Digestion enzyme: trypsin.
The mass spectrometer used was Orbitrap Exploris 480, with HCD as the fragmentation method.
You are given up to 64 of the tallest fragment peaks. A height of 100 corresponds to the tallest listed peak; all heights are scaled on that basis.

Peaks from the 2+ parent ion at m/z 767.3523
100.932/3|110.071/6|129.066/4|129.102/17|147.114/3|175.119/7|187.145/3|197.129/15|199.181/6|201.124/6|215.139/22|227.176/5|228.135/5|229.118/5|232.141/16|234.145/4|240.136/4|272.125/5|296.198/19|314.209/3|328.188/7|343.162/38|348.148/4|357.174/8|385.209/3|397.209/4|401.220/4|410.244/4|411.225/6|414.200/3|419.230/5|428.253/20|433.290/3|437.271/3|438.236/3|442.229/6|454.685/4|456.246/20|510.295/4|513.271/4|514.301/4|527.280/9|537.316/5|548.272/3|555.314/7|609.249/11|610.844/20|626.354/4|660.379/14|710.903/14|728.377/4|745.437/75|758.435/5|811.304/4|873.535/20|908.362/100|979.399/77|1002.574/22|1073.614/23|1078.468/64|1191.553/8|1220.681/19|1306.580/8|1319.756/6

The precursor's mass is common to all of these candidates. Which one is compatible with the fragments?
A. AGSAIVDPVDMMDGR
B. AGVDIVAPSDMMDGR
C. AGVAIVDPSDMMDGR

B, that is, AGVDIVAPSDMMDGR.

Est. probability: 90%
Fragment ions:
- 175.119: y1
- 232.141: y2
- 609.249: y5
- 811.304: y7
- 908.362: y8
- 454.685: y8(2+)
- 979.399: y9
- 1078.468: y10
- 1191.553: y11
- 1306.580: y12
- 129.066: b2
- 228.135: b3
- 343.162: b4
- 456.246: b5
- 555.314: b6
- 626.354: b7
- 438.236: b5-18
- 428.253: a5
- 201.124: DI-28 internal
- 229.118: DI internal
- 272.125: GVD internal
- 328.188: VDI internal
- 385.209: GVDI internal
Likely interfering peptide: ITVFAEKPGFVIGR/2 at m/z 767.45, with b2 215.139, b3 314.209, y7 745.437, y8 873.535, y9 1002.574, y10 1073.614, y11 1220.681, y12 1319.756